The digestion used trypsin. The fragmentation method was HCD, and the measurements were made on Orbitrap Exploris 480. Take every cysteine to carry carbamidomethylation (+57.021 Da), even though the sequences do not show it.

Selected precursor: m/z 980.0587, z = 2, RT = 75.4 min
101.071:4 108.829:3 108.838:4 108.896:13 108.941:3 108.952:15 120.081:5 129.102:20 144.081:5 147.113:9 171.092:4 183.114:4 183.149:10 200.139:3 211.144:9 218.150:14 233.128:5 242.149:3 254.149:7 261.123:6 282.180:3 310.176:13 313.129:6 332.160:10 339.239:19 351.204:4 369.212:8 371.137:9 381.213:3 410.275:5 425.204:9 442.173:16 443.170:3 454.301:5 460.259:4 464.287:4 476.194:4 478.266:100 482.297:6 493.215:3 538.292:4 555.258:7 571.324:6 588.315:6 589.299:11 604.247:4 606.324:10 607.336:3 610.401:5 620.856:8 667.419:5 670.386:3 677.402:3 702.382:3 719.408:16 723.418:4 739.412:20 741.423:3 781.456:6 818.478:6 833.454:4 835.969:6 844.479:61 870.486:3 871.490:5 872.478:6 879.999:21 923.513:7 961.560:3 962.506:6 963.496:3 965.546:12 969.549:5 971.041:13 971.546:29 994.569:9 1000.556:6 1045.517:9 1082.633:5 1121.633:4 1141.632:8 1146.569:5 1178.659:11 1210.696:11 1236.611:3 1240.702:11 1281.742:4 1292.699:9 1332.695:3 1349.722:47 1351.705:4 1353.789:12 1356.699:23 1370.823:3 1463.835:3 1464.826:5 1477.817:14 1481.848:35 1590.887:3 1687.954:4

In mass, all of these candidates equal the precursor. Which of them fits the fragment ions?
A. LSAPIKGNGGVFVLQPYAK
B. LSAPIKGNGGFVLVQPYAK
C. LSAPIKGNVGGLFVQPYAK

Answer: A

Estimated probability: 99%
Fragment matches: 478.266 (y4), 844.479 (y16++), 1349.722 (y13), 1481.848 (b15), 971.546 (precursor-NH3++), 879.999 (y17++), 129.102 (y1-H2O), 739.412 (y14++), 339.239 (int PIK), 719.408 (y6), 1477.817 (y14), 218.150 (y2), 1353.789 (b14), 965.546 (y8), 1240.702 (b13), 589.299 (y5-NH3), 1178.659 (y11), 606.324 (y5), 183.149 (int PI-CO), 332.160 (int PYA), 1292.699 (y12), 994.569 (b11), 211.144 (int PI), 147.113 (y1), 369.212 (b4), 1141.632 (b12), 620.856 (b13++), 254.149 (b3-H2O), 923.513 (y18++), 781.456 (b8), 482.297 (b5), 571.324 (b12++), 818.478 (y7), 261.123 (int PY), 835.969 (y16-NH3++), 1464.826 (b15-NH3), 454.301 (a5), 667.419 (b7), 120.081 (Imm-F), 410.275 (int APIK), 871.490 (b17++), 233.128 (int PY-CO), 1687.954 (y16), 464.287 (b5-H2O), 101.071 (Imm-Q), 183.114 (b2-H2O), 1121.633 (y10), 351.204 (b4-H2O), 1590.887 (y15), 1463.835 (b15-H2O), 381.213 (y3), 242.149 (int LQ), 1332.695 (y13-NH3), 282.180 (int API), 741.423 (b15++), 200.139 (y2-H2O), 677.402 (b14++), 702.382 (y6-NH3)